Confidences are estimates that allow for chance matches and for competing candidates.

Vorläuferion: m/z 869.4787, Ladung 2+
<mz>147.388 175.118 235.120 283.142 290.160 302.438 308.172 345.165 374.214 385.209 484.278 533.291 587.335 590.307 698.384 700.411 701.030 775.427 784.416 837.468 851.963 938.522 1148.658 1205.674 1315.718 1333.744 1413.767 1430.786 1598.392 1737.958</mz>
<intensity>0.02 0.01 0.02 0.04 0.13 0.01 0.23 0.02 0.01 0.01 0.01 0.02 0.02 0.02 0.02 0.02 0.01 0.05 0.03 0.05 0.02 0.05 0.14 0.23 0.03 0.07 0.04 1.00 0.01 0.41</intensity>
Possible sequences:
  GLHPQGPLTHINVAQR [very strong]
Mods: none
Monoisotopic mass: 1736.9434 Da
Precursor error: -0.3 ppm
Explained intensity: 95%
Bond coverage: 11 of 15
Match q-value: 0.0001
Protein match: Pyruvate dehydrogenase E1 component subunit alpha (LOC113499844, A0A7E5W6S4)
Position in protein: 385-400
Organism: Trichoplusia ni
Precursor neutral mass: 1736.943 Da
Order not fixed by the main ion series: G1-L2, P7-L8, N12-V13, A14-Q15
Peak labels:
1430.786  y13
1737.958  precursor
1205.674  y11
308.172  b3
1148.658  y10
290.160  b3-H2O
1333.744  y12
938.522  y8
775.427  y14-H2O++
837.468  y7
1413.767  y13-NH3
283.142  int PQG
784.416  y14++
1315.718  y12-H2O
590.307  b6
235.120  int HP
587.335  y5
700.411  y6
533.291  b5
374.214  y3
175.118  y1

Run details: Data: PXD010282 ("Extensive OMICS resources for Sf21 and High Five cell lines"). Species listed for the study: Spodoptera frugiperda and Trichoplusia ni. The digesting enzyme was trypsin. Peaks come from MaxQuant's processed lists, in which most multiply charged fragments are given as 1+.